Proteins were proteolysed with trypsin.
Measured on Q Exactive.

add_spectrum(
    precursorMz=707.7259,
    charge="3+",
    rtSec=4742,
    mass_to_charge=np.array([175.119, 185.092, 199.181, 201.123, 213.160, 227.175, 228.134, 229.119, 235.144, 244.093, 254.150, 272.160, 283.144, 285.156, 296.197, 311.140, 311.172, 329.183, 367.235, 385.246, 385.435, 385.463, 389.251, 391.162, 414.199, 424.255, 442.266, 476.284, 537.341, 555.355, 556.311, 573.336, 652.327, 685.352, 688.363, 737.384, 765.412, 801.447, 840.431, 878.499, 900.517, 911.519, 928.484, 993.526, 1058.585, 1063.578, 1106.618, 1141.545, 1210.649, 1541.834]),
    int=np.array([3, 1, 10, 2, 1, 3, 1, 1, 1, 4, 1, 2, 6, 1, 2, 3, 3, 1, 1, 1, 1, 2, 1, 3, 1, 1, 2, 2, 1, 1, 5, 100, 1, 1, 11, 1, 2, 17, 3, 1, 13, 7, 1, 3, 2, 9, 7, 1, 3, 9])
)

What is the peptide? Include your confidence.
LISALGINEFYVLDPSITR
Chance of being right: 0.95
Other possibilities: -

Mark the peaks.
y1 +R	175.119
y3 +IT	389.251
y4 +S	476.284
y5 +P	573.336
y6 +D	688.363
y7 +L	801.447
y8 +V	900.517
y9 +Y	1063.578
y10 +F	1210.649
b2 +LI	227.175
b4 +SA	385.246
b6 +LG	555.355
b9 +INE	911.519
b10 +F	1058.585
y5-NH3	556.311
b3-H2O	296.197
b4-H2O	367.235
b6-H2O	537.341
a2	199.181
internal-PS	185.092
internal-IS	201.123
internal-VL	213.160
internal-IN	228.134
internal-LD	229.119
internal-NE	244.093
internal-ISA-H2O	254.150
internal-ISA	272.160
internal-FY-CO	283.144
internal-GIN	285.156
internal-FY	311.140
internal-SALG	329.183
internal-NEF	391.162
internal-GINE	414.199

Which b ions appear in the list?
b2, b4, b6, b9 and b10.

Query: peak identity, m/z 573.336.
Peak at m/z 573.336, assigned y5: the last 5 residues (PSITR), charge 1+.

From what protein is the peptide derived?
Histidine--tRNA ligase (hisS, A0AAE6M688, Treponema phagedenis), residues 259 to 277.